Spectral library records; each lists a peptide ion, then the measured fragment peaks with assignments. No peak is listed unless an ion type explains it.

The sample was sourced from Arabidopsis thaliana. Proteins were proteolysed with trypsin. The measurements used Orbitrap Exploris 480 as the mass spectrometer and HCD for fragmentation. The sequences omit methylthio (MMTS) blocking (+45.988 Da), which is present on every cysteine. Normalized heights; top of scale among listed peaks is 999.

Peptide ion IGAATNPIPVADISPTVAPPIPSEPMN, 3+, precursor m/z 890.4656
(133.061, 278) [y1]
(153.103, 88) [b2-H2O]
(167.082, 85) [internal SP-H2O]
(181.098, 176) [internal PT-H2O]
(185.093, 64) [internal SP]
(195.114, 55) [internal PP]
(197.129, 63) [internal PV]
(199.108, 97) [internal PT]
(201.106, 309) [internal PM-CO]
(211.145, 55) [internal PI]
(229.101, 517) [internal PM]
(242.151, 64) [b3]
(264.102, 212) [y2]
(286.142, 52) [internal VAD]
(296.125, 185) [internal PSE-H2O]
(308.198, 449) [internal PIP]
(314.135, 206) [internal PSE]
(344.129, 117) [y3-NH3]
(361.155, 999) [y3]
(369.214, 118) [internal PTVA]
(379.234, 70) [internal APPI]
(383.194, 147) [internal PVAD]
(396.225, 64) [b5-H2O]
(496.277, 72) [internal PVADI]
(511.252, 71) [b6-NH3]
(528.277, 157) [b6]
(542.229, 77) [internal PSEPM]
(583.310, 140) [internal PVADIS]
(593.329, 163) [internal PIPVAD]
(621.326, 535) [internal PPIPSE]
(625.333, 74) [b7]
(657.256, 100) [y6-NH3]
(674.282, 395) [y6]
(710.424, 63) [a8]
(720.404, 71) [b8-H2O]
(721.391, 138) [b8-NH3]
(738.417, 291) [b8]
(934.536, 64) [b10]
(964.451, 104) [y9-NH3]
(981.476, 632) [y9]
(1005.580, 65) [b11]
(1120.610, 216) [b12]
(1233.690, 116) [b13]
(1302.707, 72) [b14-H2O]
(1303.716, 90) [b14-H2O iso1]
(1320.719, 166) [b14]
Confidence: confident

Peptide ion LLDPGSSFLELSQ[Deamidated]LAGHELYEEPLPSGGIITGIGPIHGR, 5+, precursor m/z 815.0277
(120.081, 63) [imm(F)]
(136.076, 123) [imm(Y)]
(183.150, 143) [internal PL-CO]
(199.181, 181) [a2]
(211.145, 73) [internal PL]
(227.177, 86) [b2]
(232.141, 62) [y2]
(259.093, 39) [internal EE]
(293.114, 40) [internal YE]
(299.136, 81) [internal PSGG]
(318.684, 89) [y6++]
(342.203, 121) [b3]
(369.200, 60) [y3]
(412.220, 134) [internal PSGGI]
(422.158, 54) [internal YEE]
(454.261, 61) [y9++]
(477.942, 330) [y15+++]
(510.802, 35) [y10++]
(525.305, 82) [internal PSGGII]
(579.341, 123) [y5]
(624.366, 63) [y13++]
(636.359, 274) [y6]
(667.886, 62) [y14++]
(707.408, 31) [y15-H2O++]
(716.409, 999) [y15++]
(749.446, 68) [y7]
(772.955, 67) [y16++]
(806.467, 187) [y8]
(817.413, 37) [b8]
(821.483, 164) [y17++]
(907.516, 275) [y9]
(930.505, 38) [b9]
(948.477, 56) [b18++]
(948.977, 86) [b18++ iso1]
(1005.023, 113) [b19++]
(1020.601, 204) [y10]
(1059.539, 83) [b10]
(1086.545, 57) [b20++]
(1151.065, 56) [b21++]
(1215.594, 78) [b22++]
(1247.729, 37) [y13]
(1334.760, 65) [y14]
(1431.807, 67) [y15]
Confidence: fairly confident

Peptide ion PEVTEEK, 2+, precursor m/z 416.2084
(129.102, 612) [y1-H2O]
(130.086, 344) [y1-NH3]
(147.113, 482) [y1]
(173.129, 75) [internal VT-CO]
(183.113, 100) [internal VT-H2O]
(199.108, 949) [a2]
(201.124, 125) [internal VT]
(203.103, 39) [internal TE-CO]
(213.087, 44) [internal TE-H2O]
(227.103, 970) [b2]
(229.119, 46) [internal EV]
(231.098, 166) [internal TE]
(241.083, 31) [internal EE-H2O]
(258.145, 519) [y2-H2O]
(259.093, 79) [internal EE]
(276.156, 414) [y2]
(312.156, 152) [internal EVT-H2O]
(326.171, 258) [b3]
(330.166, 102) [internal EVT]
(342.130, 42) [internal TEE-H2O]
(360.141, 148) [internal TEE]
(387.189, 188) [y3-H2O]
(405.199, 137) [y3]
(407.204, 88) [parent-H2O++]
(409.210, 113) [b4-H2O]
(427.220, 92) [b4]
(459.209, 85) [internal EVTE]
(488.237, 41) [y4-H2O]
(506.246, 522) [y4]
(528.269, 42) [a5]
(538.254, 71) [b5-H2O]
(556.264, 75) [b5]
(587.304, 78) [y5-H2O]
(605.315, 880) [y5]
(657.310, 29) [a6]
(685.304, 29) [b6]
(716.347, 253) [y6-H2O]
(734.358, 999) [y6]
Confidence: confident

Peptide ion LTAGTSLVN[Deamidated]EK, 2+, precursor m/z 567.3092
(129.103, 516) [y1-H2O]
(130.087, 85) [y1-NH3]
(147.113, 285) [y1]
(187.145, 999) [a2]
(197.129, 549) [b2-H2O]
(215.140, 512) [b2]
(230.114, 86) [internal TAG]
(258.146, 251) [y2-H2O]
(268.166, 207) [b3-H2O]
(276.156, 479) [y2]
(391.183, 723) [y3]
(451.235, 118) [y9-H2O++]
(490.252, 295) [y4]
(603.337, 105) [y5]
(690.369, 264) [y6]
(791.419, 200) [y7]
(830.430, 92) [y8-H2O]
(848.439, 630) [y8]
(901.464, 162) [y9-H2O]
(919.475, 983) [y9]
(1020.523, 428) [y10]
Confidence: fairly confident

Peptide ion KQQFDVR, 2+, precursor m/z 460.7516
(158.093, 77) [y1-NH3]
(175.119, 265) [y1]
(239.151, 90) [b2-H2O]
(240.135, 106) [b2-NH3]
(257.162, 94) [b2]
(274.188, 999) [y2]
(387.700, 55) [y6-H2O++]
(452.240, 81) [parent-NH3++]
(536.284, 136) [y4]
(647.316, 191) [b5]
(664.344, 413) [y5]
(774.392, 81) [y6-H2O]
(775.377, 163) [y6-NH3]
(792.402, 435) [y6]
Confidence: confident